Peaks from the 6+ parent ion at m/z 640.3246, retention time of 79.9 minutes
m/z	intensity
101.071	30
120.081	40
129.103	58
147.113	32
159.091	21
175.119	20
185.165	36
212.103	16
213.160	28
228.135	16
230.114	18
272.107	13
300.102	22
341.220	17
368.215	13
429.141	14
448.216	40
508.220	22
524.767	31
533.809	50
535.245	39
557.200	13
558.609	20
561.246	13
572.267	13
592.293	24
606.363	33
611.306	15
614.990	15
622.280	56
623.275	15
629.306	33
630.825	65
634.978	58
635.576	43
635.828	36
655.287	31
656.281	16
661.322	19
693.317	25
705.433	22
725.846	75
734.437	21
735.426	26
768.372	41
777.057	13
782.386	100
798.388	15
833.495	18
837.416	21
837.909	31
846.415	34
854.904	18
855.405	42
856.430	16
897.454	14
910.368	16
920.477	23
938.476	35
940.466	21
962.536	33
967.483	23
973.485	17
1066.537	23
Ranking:
* LKLHSFESHKDEIFQVQWSPHNETILASSGTDR	0.90
PTMs: none
Elemental formula: C170H258N48O54
Theoretical neutral mass: 3835.8918 Da
Mass error: +3.2 ppm
Cleavages seen: 7 of 32
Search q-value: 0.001
Taxon: Mus musculus
Order taken from the database: L1-Q15, V16-T24, G30-D32
Fragment matches: 101.071: imm Q, 120.081: imm F, 159.091: imm W, 175.119: y1, 448.216: y4, 535.245: y5, 622.280: y6, 693.317: y7, 920.477: b15²⁺, 973.485: b24³⁺

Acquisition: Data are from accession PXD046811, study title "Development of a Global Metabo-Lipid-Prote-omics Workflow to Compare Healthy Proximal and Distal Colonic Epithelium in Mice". Sample organism: Mus musculus. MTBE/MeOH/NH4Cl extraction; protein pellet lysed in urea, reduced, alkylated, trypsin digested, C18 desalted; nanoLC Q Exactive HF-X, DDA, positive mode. Sample details: genotype: wild type; health: healthy. The peptides result from digestion with trypsin. Fragmentation by HCD; spectra measured on Q Exactive HF-X.